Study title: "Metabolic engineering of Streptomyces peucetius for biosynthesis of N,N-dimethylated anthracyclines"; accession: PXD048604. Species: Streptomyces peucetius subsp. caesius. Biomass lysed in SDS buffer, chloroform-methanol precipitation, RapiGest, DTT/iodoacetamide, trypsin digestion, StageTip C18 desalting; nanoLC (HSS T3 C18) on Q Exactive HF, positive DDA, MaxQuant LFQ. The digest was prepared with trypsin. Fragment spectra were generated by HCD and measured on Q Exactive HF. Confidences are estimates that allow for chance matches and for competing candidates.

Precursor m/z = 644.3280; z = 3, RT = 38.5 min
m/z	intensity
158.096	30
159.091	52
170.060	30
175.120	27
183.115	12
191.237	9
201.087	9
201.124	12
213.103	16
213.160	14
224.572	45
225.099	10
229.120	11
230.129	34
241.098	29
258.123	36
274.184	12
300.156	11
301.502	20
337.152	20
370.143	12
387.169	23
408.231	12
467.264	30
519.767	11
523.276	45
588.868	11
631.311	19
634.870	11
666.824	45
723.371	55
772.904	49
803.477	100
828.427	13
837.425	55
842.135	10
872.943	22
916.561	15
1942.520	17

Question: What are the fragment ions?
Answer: 159.091 W immonium; 175.120 y1; 201.087 int(AE); 201.124 int(EV-CO); 213.160 int(VL); 229.120 int(EV); 230.129 a2; 258.123 b2; 274.184 y2; 300.156 int(AEV); 387.169 b3; 408.231 y7²⁺; 523.276 y9²⁺; 631.311 y11²⁺; 666.824 y12²⁺; 723.371 y13²⁺; 772.904 y14²⁺; 828.427 y15-H2O²⁺; 837.425 y15²⁺; 872.943 y16²⁺

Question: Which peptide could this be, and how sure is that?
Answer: WAEVLATDTEGRAEQVR
Probability correct: 99%